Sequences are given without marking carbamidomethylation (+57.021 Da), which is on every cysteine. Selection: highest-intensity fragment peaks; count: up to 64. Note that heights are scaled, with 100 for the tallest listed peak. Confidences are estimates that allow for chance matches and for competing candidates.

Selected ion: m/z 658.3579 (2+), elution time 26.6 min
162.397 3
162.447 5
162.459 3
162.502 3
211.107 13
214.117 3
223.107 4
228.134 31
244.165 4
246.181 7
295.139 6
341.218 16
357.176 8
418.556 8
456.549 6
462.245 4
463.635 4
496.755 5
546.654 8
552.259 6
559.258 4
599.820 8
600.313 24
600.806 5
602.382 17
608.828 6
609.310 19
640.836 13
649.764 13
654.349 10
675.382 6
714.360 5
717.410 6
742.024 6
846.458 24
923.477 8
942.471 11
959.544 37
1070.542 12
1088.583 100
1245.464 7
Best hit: VQELEDVKEVK (confidence 99%)
PTMs: none
Molecular formula: C57H98N14O21
Calculated mass: 1314.7031 Da
Matched intensity: 62%
Cleavages seen: 7 of 10
Precursor neutral mass: 1314.701 Da
Order taken from the database: V7-E9, V10-K11
Peak labels: 1088.583: y9 | 959.544: y8 | 228.134: b2 | 846.458: y7 | 600.313: y10-NH3++ | 602.382: y5 | 211.107: b2-NH3 | 1070.542: b9 | 599.820: y10-H2O++ | 923.477: b8-H2O | 357.176: b3 | 246.181: y2 | 717.410: y6 | 608.828: y10++ | 462.245: b8-H2O++

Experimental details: Biological source: Carassius carassius. Sample conditions: material: brain; extract: phosphopeptides (TiO2 enrichment). Proteolytic enzyme: trypsin. Instrument for these spectra: Q Exactive.